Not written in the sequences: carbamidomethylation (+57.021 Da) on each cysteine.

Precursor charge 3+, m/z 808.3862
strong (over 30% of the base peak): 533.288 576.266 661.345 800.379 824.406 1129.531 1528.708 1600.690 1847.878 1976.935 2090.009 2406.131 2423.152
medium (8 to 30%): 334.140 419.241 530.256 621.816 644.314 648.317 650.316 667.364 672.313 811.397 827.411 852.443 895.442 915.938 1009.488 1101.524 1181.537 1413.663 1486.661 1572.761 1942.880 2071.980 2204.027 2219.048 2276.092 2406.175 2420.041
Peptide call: FGELEPHTFAIGDNAYQNMLR
P(correct): 99%
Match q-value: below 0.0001; Measured neutral mass: 2422.137 Da; Order taken from the database: P6-A10, M19-R21
Explained peaks:
* 334.140 = b3
* 419.241 = y3
* 533.288 = y4
* 576.266 = b5
* 621.816 = b11 2+
* 644.314 = y5-NH3
* 650.316 = b12 2+
* 661.345 = y5
* 800.379 = b15 2+
* 824.406 = y6
* 895.442 = y7
* 915.938 = y16-NH3 2+
* 1009.488 = y8
* 1101.524 = y19-NH3 2+
* 1129.531 = b10
* 1181.537 = y10
* 1528.708 = b14
* 1847.878 = y16
* 1976.935 = y17
* 2071.980 = y18-H2O
* 2090.009 = y18
* 2219.048 = y19
* 2276.092 = y20
* 2423.152 = precursor

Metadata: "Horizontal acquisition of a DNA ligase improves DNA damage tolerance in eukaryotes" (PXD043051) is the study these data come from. The sample is from Adineta vaga. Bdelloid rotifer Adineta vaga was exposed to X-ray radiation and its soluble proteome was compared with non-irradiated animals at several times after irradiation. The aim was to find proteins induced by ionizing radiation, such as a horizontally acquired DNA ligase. Experimental condition: material: whole animal soluble protein extract. Proteins were proteolysed with trypsin. Instrument = timsTOF Pro.